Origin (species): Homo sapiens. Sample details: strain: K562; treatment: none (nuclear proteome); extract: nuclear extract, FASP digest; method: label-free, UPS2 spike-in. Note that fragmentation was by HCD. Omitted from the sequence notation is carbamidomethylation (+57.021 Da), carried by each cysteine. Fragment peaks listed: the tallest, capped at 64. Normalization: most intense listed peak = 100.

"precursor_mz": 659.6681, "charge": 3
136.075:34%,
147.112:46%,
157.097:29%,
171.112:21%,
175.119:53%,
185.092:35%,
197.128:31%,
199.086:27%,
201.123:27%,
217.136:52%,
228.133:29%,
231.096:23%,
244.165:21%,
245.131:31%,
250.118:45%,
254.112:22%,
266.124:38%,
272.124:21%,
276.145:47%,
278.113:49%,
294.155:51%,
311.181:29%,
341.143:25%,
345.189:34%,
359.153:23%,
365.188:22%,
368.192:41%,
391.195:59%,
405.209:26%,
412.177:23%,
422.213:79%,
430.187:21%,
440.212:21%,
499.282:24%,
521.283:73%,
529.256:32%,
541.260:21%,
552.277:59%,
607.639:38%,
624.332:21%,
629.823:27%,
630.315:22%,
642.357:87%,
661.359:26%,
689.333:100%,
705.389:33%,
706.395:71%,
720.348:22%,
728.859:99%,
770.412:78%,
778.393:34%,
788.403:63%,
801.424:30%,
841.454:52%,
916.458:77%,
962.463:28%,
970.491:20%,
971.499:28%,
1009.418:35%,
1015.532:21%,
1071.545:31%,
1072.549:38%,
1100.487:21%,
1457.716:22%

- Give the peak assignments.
    175.119 y1
  405.209 y3
  552.277 y4
  689.333 y5
  788.403 y6
  916.458 y7
  1015.532 y8
  728.859 y12++
  778.393 y13++
  607.639 y15+++
  157.097 b2
  294.155 b3
  422.213 b4
  521.283 b5
  962.463 b9
  720.348 y12-NH3++
  276.145 b3-H2O
  541.260 int(PTENV)

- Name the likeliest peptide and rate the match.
  GVHQVPTENVQVHFTER - 0.99